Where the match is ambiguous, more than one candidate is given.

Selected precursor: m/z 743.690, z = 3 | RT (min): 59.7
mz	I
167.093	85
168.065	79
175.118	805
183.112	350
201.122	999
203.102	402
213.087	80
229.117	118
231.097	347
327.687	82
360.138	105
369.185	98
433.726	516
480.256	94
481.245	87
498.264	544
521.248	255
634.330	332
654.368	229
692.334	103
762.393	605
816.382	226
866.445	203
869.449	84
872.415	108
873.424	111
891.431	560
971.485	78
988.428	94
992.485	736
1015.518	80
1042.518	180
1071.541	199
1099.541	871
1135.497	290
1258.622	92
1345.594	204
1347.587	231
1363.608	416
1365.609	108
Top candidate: TEELNREVAGHTEQLQMSR isolated at M+1 (90%)
Modifications: none
Calculated monoisotopic mass: 2227.0651 Da
Matched intensity: 62%
Protein match: Keratin, type I cytoskeletal 19 (KRT19, P08727)
Position in protein: 275-293
Protein's organism: Homo sapiens
Measured neutral mass: 2228.048 Da (M+1 peak)
Residues the ladder does not order: T1-E2, L4-E7, Q16-S18
Matched peaks: y(1) at 175.118 | EV-CO internal at 201.122 | a(2) at 203.102 | b(2)-H2O at 213.087 | EV internal at 229.117 | b(2) at 231.097 | b(3) at 360.138 | y(4) at 521.248 | y(5) at 634.330 | y(6) at 762.393 | b(7) at 872.415 | y(7)-H2O at 873.424 | y(7) at 891.431 | b(8) at 971.485 | y(8) at 992.485 | b(9) at 1042.518 | a(10) at 1071.541 | b(10) at 1099.541

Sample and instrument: This sample is of Homo sapiens origin. Experimental condition: material: colon mucosa biopsy (sigmoid); clinical group: ulcerative colitis (non-inflamed tissue); method: nanoLC C18, Q Exactive Plus, positive DDA, label-free. Protease for the digest: trypsin. Spectra were acquired by HCD fragmentation.